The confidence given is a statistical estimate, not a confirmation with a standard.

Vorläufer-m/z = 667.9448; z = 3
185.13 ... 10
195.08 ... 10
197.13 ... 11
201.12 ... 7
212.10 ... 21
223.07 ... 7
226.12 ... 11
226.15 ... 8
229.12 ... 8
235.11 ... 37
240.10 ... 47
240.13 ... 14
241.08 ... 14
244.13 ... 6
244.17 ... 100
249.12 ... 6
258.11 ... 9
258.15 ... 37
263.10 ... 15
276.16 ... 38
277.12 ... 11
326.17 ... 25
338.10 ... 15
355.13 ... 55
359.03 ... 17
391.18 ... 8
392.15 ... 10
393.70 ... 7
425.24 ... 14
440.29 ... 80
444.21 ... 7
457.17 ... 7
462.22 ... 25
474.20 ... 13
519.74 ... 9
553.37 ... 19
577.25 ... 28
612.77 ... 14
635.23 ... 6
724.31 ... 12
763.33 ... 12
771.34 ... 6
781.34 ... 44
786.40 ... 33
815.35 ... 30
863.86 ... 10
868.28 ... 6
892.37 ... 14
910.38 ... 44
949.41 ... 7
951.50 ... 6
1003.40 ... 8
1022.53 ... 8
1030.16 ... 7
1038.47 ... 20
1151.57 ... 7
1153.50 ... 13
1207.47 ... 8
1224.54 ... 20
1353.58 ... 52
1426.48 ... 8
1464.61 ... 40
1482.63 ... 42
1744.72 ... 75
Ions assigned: [(276.16, "y2 +EK"), (391.18, "y3 +D"), (462.22, "y4 +A"), (577.25, "y5 +D"), (724.31, "y6 +F"), (781.34, "y7 +G"), (910.38, "y8 +E"), (1038.47, "y9 +K"), (519.74, "y9++"), (1153.50, "y10 +D"), (1224.54, "y11 +A"), (612.77, "y11++"), (1353.58, "y12 +E"), (1482.63, "y13 +E"), (815.35, "y14++ +F"), (1744.72, "y15 +D"), (258.11, "b2 +EQ"), (258.15, "y2-H2O"), (444.21, "y4-H2O"), (763.33, "y7-H2O"), (892.37, "y8-H2O"), (1464.61, "y13-H2O"), (863.86, "y15-H2O++"), (240.10, "b2-H2O"), (241.08, "b2-NH3"), (355.13, "b3-H2O"), (235.11, "internal-DF-CO"), (244.13, "internal-DK"), (249.12, "internal-FE-CO"), (263.10, "internal-DF"), (277.12, "internal-FE"), (392.15, "internal-DFE")]
What it could be:
* EQDFEEADKEGFDADEK - 0.99
PTMs: none
Molecular formula: C84H120N20O37
Calculated mass: 2000.8123 Da
Precursor mass error: +0.1 ppm
Intensity explained: 61%
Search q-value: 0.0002
Neutral mass: 2000.813 Da

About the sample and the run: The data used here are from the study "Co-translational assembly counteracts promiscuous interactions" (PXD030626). Sample organism: Saccharomyces cerevisiae. Strep-Tactin affinity pull-down eluates reduced (TCEP), alkylated (IAA), S-trap tryptic digestion, OASIS desalting; nano-LC C18 (50 cm) 90 min gradient, data-dependent HCD on Orbitrap Fusion Lumos. Conditions of this sample: material: affinity pull-down eluate. The digestion used trypsin. For these measurements the instrument was Orbitrap Fusion Lumos. Fragment peaks have been charge-reduced to 1+ wherever their charge could be determined.